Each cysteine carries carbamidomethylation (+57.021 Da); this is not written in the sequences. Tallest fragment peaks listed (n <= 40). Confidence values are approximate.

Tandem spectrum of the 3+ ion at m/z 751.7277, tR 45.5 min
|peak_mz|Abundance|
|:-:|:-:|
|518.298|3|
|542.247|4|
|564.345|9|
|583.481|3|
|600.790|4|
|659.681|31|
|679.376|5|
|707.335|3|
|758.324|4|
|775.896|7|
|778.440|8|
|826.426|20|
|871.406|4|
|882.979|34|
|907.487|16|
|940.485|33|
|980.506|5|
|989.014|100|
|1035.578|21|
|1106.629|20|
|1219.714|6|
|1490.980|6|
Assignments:
y_4	564.345
y_5	679.376
y_6	778.440
y_7	907.487
y_8	1035.578
y_8++	518.298
y_9	1106.629
y_10	1219.714
y_13++	775.896
y_14++	826.426
y_15++	882.979
y_16++	940.485
y_17++	989.014
y_17+++	659.681
y_17-NH3++	980.506
internal-PDLTD	542.247
Candidate: YLPDLTDSELAKEVDYLIR (0.99)
Molecular formula: C102H161N23O34 | Mass error: +1.6 ppm | Explained intensity: 93% | Bonds covered: 12 of 18 | Termini: one end was not made by the enzyme

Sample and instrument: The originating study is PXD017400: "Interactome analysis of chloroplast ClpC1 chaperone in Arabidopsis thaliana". The origin of the sample is Arabidopsis thaliana. In vivo substrate trapping of the chloroplast chaperone CLPC1 in Arabidopsis thaliana. Rosette leaf extracts from plants expressing STREPII-tagged CLPC1 wild type or a Walker B trap mutant were affinity purified and analysed by gel-slice LC-MS/MS to find enriched interactors. The sample: material: rosette leaf, StrepTactin affinity eluate. The proteins were cleaved with trypsin. The instrument was Q Exactive.